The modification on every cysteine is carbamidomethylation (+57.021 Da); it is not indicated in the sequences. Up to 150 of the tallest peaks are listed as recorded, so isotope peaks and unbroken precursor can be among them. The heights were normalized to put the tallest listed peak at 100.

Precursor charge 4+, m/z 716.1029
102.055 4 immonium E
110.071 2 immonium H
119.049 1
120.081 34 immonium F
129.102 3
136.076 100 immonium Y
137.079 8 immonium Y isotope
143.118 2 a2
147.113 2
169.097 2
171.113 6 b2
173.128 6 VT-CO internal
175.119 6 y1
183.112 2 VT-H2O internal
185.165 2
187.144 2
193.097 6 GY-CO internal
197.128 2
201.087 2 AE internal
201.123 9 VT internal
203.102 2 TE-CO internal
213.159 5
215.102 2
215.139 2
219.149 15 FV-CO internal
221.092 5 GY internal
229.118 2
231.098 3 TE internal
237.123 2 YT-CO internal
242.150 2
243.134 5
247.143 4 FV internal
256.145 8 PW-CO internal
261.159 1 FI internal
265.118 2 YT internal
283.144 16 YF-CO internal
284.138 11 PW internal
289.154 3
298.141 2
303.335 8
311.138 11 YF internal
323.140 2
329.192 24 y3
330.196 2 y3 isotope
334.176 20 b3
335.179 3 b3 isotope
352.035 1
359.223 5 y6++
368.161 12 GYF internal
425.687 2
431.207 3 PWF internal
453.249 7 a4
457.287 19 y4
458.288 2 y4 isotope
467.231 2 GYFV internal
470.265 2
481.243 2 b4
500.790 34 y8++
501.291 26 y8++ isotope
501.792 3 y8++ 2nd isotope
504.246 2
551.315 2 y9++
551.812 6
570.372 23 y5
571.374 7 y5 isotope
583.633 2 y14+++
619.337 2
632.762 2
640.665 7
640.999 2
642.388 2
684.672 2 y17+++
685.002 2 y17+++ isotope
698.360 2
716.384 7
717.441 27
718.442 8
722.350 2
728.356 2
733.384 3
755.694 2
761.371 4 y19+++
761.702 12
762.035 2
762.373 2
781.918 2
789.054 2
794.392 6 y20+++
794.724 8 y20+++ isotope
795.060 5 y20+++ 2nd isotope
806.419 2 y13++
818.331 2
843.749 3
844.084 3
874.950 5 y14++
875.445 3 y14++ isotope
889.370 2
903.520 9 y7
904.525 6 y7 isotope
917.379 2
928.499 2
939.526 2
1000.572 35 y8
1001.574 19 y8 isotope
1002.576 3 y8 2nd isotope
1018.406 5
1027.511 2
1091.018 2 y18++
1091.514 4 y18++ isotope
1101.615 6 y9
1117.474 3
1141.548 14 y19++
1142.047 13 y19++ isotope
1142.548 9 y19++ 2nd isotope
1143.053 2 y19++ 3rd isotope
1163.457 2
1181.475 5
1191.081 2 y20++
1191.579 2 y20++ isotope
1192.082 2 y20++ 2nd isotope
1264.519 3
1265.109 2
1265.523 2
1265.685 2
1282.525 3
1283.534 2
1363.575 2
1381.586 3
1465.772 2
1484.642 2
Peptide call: LGYFVTESSEHFAEYTPWFIKPGR
Conf.: near certain, 99%
Competing matches: none close
Modified residues: none
Elemental formula: C137H189N31O37
Calculated mass: 2860.3861 Da
Share of listed intensity explained: 76%
Backbone bonds with an ion: 16 of 23
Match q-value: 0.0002
Observed mass: 2860.382 Da
Order not shown by the fragments: L1-G2, S8-E10, F12-Y15, P22-G23

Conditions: Digestion was done with trypsin. The spectra were recorded on Q Exactive HF.